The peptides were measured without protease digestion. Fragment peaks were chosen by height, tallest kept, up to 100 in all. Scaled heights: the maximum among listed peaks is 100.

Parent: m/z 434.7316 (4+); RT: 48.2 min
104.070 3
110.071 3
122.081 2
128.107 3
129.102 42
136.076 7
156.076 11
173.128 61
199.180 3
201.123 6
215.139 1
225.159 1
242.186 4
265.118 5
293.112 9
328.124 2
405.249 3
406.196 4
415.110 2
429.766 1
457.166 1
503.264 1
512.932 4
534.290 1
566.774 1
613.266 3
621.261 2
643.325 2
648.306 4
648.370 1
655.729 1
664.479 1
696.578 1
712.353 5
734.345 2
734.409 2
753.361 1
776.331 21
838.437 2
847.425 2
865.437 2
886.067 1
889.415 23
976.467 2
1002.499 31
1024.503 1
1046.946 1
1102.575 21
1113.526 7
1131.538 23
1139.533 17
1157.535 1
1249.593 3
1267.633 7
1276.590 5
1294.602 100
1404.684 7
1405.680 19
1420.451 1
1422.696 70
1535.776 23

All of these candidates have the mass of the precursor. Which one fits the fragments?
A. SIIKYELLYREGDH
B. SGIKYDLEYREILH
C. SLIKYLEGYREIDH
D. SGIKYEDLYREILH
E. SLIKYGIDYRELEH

Option A: SIIKYELLYREGDH. Matched b and y fragment ions: 13 for A, 1 for B, 8 for C, 1 for D and 6 for E.

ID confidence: almost certain
Ion assignments:
1294.602 y10
1422.696 y11
173.128 a2
1002.499 y8
1131.538 y9
1535.776 y12
889.415 y7
776.331 y6
1405.680 y11-NH3
156.076 y1
293.112 internal YE
136.076 Imm-Y
1404.684 y11-H2O
1113.526 y9-H2O
201.123 b2
1276.590 y10-H2O
265.118 internal YE-CO
242.186 internal IK
406.196 internal YEL
110.071 Imm-H
613.266 y5
405.249 internal IKY
734.409 b6
328.124 y3
534.290 internal IKYE
457.166 y4